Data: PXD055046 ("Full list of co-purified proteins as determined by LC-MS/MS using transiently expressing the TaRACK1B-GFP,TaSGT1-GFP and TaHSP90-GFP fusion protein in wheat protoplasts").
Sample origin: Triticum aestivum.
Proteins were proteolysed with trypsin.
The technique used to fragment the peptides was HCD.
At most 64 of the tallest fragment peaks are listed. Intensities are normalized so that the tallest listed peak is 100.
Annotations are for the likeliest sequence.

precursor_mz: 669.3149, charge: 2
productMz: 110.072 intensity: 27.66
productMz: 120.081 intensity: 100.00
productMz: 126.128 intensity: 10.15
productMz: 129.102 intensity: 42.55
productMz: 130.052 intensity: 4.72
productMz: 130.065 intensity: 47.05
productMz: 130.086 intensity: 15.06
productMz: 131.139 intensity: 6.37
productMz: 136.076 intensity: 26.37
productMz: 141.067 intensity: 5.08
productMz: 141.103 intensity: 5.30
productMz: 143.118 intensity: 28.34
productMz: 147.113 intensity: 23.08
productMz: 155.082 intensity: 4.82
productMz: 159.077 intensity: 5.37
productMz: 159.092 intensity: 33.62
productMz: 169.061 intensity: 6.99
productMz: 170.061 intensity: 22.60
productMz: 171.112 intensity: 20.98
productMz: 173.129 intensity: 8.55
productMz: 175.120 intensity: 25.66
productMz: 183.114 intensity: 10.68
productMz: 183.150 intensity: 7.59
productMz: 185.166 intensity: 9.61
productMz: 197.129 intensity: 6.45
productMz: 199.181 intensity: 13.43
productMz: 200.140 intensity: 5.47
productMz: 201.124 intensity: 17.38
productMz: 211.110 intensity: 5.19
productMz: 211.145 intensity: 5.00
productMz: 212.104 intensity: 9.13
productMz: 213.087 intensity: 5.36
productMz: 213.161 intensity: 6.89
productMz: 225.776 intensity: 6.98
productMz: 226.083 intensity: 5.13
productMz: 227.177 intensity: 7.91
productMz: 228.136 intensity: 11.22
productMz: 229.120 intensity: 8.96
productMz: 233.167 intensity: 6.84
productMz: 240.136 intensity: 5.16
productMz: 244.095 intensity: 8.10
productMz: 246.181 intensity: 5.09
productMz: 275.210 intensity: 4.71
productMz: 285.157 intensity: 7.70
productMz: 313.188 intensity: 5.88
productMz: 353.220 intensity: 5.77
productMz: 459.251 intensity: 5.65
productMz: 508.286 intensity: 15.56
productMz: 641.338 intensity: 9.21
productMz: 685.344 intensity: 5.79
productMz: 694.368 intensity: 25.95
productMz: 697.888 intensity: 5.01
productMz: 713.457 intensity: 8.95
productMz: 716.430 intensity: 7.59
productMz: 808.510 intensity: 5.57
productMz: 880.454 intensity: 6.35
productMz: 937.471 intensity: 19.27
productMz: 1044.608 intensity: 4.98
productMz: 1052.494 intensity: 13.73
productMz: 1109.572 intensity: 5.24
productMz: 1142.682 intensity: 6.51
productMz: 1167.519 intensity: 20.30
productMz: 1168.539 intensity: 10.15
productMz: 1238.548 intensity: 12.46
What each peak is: y1 +R (175.120), y4 +SVF (508.286), y5 +W (694.368), y6 +W (880.454), y7 +G (937.471), y8 +D (1052.494), y9 +D (1167.519), y10 +A (1238.548), b2 +VA (171.112), a2 (143.118), immonium F (120.081), immonium W (159.092)
Candidate: VADDGWWSVFR
Probability: 99%
Elemental formula: C63H84N16O17
Error: -3.6 ppm
Intensity explained: 38%
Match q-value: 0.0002
Protein match: Dipeptidylpeptidase IV N-terminal domain-containing protein (LOC123044044, A0A3B6C1U7)
Residues: 217-227
Measured neutral mass: 1336.615 Da
Order not shown by the fragments: S8-F10